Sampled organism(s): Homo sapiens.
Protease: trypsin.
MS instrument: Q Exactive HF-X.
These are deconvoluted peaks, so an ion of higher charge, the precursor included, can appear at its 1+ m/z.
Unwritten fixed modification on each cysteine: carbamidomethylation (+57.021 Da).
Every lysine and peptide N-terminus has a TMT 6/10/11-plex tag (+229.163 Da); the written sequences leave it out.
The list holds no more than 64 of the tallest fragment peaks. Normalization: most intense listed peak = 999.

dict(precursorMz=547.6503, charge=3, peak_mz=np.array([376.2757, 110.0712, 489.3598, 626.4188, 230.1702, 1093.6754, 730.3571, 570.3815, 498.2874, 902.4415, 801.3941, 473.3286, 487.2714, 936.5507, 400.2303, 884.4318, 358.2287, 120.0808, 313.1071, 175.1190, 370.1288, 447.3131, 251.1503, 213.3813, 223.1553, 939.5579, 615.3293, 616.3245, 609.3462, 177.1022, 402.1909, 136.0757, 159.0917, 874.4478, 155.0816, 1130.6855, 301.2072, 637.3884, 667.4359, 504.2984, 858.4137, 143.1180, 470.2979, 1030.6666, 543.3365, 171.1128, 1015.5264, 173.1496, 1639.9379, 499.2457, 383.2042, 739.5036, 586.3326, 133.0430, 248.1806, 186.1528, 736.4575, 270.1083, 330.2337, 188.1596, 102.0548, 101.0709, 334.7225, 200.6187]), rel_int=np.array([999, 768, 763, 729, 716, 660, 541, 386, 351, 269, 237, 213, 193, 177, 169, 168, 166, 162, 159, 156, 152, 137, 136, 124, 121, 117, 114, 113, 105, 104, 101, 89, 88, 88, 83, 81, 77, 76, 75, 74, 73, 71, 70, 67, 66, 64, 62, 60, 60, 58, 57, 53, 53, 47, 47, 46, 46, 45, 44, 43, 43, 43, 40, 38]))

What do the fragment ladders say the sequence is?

The precursor m/z of 547.6503 at charge 3+ translates to a neutral mass of 1639.929 Da.

y series, reading in from the C-terminus, initial value water plus a proton (19.018):
y1 376.2757: +357.2579 = K(+229.16)
y2 489.3598: +113.0841 = L/I
y3 626.4188: +137.0590 = H
y4 739.5036: +113.0848 = L/I
MH+ - last y ion: 901.43 = a stretch that the mass alone does not identify

b series read N-terminus first; origin at a proton (1.007):
b1 301.2072: +300.1999 = A with the terminal +229.16
b2 358.2287: +57.0215 = G
b3 487.2714: +129.0427 = E
b4 615.3293: +128.0579 = Q
b5 730.3571: +115.0278 = D
b6 801.3941: +71.0370 = A
b7 902.4415: +101.0474 = T
b8 1015.5264: +113.0849 = L/I
What remains between the final b ion and the whole peptide (MH+, less water)? 607.40 = a stretch that the mass alone does not identify

So the match is AGEQDATIHLK, and its mass works out to 1639.930 Da. These steps cannot tell L from I.

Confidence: very strong, 99%
Matched peaks: 376.2757 y1, 489.3598 y2, 626.4188 y3, 739.5036 y4, 301.2072 b1, 358.2287 b2, 487.2714 b3, 615.3293 b4, 730.3571 b5, 801.3941 b6, 902.4415 b7, 1015.5264 b8, 884.4318 b7-H2O, 330.2337 a2, 874.4478 a7, 223.1553 internal-IH-CO, 251.1503 internal-IH, 101.0709 imm(Q), 102.0548 imm(E), 110.0712 imm(H), 230.1702 intact tag